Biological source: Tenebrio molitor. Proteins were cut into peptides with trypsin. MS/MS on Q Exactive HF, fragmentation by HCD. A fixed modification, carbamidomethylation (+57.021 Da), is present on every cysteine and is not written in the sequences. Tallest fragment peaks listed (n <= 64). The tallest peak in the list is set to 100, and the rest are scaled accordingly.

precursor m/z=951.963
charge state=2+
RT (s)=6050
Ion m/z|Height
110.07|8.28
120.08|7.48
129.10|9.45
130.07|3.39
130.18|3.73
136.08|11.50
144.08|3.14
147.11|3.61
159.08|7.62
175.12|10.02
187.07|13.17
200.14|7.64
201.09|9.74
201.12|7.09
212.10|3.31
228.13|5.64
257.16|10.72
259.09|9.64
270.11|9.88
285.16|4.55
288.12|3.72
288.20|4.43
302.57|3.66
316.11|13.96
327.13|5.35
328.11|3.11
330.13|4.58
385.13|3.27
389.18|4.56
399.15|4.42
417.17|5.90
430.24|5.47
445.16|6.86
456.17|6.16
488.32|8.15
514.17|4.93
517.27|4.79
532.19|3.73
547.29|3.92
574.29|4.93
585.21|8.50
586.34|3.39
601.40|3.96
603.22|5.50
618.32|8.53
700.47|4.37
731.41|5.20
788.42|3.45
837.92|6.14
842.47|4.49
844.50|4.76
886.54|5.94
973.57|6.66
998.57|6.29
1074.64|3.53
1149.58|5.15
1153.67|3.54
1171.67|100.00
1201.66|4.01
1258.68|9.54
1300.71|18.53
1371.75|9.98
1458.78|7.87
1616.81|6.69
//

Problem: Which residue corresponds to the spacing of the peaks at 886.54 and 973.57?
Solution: Peak-to-peak difference 87.03; matches serine (S), residue mass 87.03.

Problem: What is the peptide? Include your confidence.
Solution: DAEESAEPTSGEVISILR - 90%

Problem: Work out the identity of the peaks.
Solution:
| m/z | ion |
|---|---|
| 175.12 | y1+ |
| 288.20 | y2+ |
| 488.32 | y4+ |
| 601.40 | y5+ |
| 700.47 | y6+ |
| 886.54 | y8+ |
| 973.57 | y9+ |
| 1171.67 | y11+ |
| 586.34 | y11++ |
| 1300.71 | y12+ |
| 1371.75 | y13+ |
| 1458.78 | y14+ |
| 187.07 | b2+ |
| 316.11 | b3+ |
| 445.16 | b4+ |
| 532.19 | b5+ |
| 603.22 | b6+ |
| 1153.67 | y11-H2O+ |
| 514.17 | b5-H2O+ |
| 585.21 | b6-H2O+ |
| 159.08 | a2+ |
| 288.12 | a3+ |
| 201.09 | AE internal |
| 201.12 | IS internal |
| 259.09 | EE internal |
| 330.13 | AEE internal |

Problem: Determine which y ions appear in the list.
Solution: y1, y2, y4, y5, y6, y8, y9, y11, y12, y13 and y14.

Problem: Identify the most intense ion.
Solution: m/z 1171.67 represents y11+, namely the last 11 residues (PTSGEVISILR), charge 1+.